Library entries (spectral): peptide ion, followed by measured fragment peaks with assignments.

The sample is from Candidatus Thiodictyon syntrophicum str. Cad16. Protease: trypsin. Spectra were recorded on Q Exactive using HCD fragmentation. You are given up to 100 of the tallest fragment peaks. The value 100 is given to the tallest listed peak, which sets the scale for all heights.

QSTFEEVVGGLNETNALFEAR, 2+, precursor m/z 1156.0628
120.081 15 imm. F
140.982 2
153.025 2
154.633 2
154.834 2
162.004 2
175.119 3 y1
176.248 2
183.752 2
185.672 3
195.262 2
199.073 2 b2-NH3
200.139 3
216.098 4 b2
221.127 3
226.890 2
246.156 18 y2
251.777 2
259.093 7 internal EE
264.949 3
277.118 15 internal FE
299.135 6 b3-H2O
305.840 3
318.144 4
351.944 3
358.161 6 internal EEV
375.200 14 y3
406.161 13 internal FEE
411.619 3
419.192 5
420.905 3
426.863 4
446.203 7 b4-H2O
447.187 5 b4-NH3
505.227 4 internal FEEV
522.269 20 y4
575.248 4 b5-H2O
576.231 13 b5-NH3
593.841 3
635.355 6 y5
685.158 3
693.310 5
704.293 7 b6-H2O
705.276 16 b6-NH3
706.389 3 y6
722.299 5 b6
779.326 3
803.351 5 b7-H2O
804.344 6 b7-NH3
821.369 7 b7
921.478 18 y8
931.401 4
1050.528 4 y9
1147.560 7 b11
1164.567 23 y10
1277.643 12 y11
1334.676 30 y12
1391.692 100 y13
1490.759 50 y14
1589.827 16 y15
1719.875 6
2013.565 5
Posterior probability: 0.99

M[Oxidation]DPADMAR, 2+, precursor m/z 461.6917
121.488 3
129.102 7
130.086 11
147.077 6
149.045 5
167.056 6
167.405 4
175.108 12
175.119 6 y1
185.092 4
187.107 4
199.071 6 b2-CH4SO
217.064 5
225.042 6
257.901 5
263.069 6 b2
299.136 5
330.660 9 y6++
341.015 6
359.028 100
377.196 8 y3
404.249 6
429.089 9
457.730 7
486.021 6
563.258 10 y5
660.313 48 y6
719.393 22
759.942 7
Posterior probability: 0.99

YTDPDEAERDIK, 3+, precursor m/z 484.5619
127.919 2
129.098 1
129.102 18 y1-H2O
130.086 10 y1-NH3
131.099 2
134.128 2
136.071 5
136.076 100 imm. Y
143.753 2
146.060 2
147.044 2
147.113 22 y1
166.718 2
183.999 2
185.092 4 internal DP-CO
192.102 43
201.577 2
202.086 2
208.014 2
213.087 15 internal DP
228.978 3
233.131 2
237.123 28 a2
242.187 3 y2-H2O
247.108 4 b2-H2O
260.197 31 y2
265.118 4 b2
278.713 2
290.585 2
298.965 3
310.101 3
328.115 5 internal DPD
342.130 4 internal PDE
350.426 3
370.893 3
375.223 3 y3
407.171 5
531.323 3 y4
536.767 48 y9++
594.280 4 y10++
601.257 11
616.427 3
644.803 14 y11++
656.198 3
716.284 3
731.403 12 y6
798.883 4
813.338 32
847.374 4
860.448 13 y7
898.431 3
926.415 5
927.817 4
928.365 4
975.476 6 y8
1072.832 4
1394.253 4
Posterior probability: 0.99